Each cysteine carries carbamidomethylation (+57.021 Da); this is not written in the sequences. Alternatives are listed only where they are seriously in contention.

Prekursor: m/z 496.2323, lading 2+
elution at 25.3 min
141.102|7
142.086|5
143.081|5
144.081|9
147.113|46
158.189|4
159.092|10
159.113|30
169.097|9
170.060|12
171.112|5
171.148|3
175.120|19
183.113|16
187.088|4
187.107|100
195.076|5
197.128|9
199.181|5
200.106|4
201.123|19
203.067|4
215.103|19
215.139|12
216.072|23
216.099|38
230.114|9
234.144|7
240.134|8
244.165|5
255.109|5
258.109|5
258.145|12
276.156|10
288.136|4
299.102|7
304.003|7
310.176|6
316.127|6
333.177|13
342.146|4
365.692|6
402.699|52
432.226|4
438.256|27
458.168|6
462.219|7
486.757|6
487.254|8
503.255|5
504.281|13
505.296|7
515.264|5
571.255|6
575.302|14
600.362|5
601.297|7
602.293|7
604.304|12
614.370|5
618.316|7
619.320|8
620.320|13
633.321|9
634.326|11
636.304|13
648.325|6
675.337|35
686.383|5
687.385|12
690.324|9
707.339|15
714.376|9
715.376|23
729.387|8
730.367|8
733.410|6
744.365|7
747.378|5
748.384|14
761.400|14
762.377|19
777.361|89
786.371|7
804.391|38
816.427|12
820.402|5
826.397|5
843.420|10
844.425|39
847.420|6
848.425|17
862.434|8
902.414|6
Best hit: DVSDIEGEK
Conf.: 99%
Modified residues: none; Elemental formula: C40H66N10O19; Calculated monoisotopic mass: 990.4506 Da; Mass error: -0.5 ppm; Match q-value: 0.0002; Organism: Bos taurus; Observed mass: 990.450 Da
Peak assignments:
m/z 147.113: y1
m/z 276.156: y2
m/z 333.177: y3
m/z 462.219: y4
m/z 575.302: y5
m/z 690.324: y6
m/z 777.361: y7
m/z 215.103: b2
m/z 258.145: y2-H2O
m/z 187.107: a2

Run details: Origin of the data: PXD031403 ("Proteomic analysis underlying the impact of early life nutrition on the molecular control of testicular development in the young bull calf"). The sample is from Bos taurus. The sample: material: testes parenchyma. Peptides were produced with trypsin as the protease. Tandem mass spectra were obtained on Q Exactive by means of HCD fragmentation.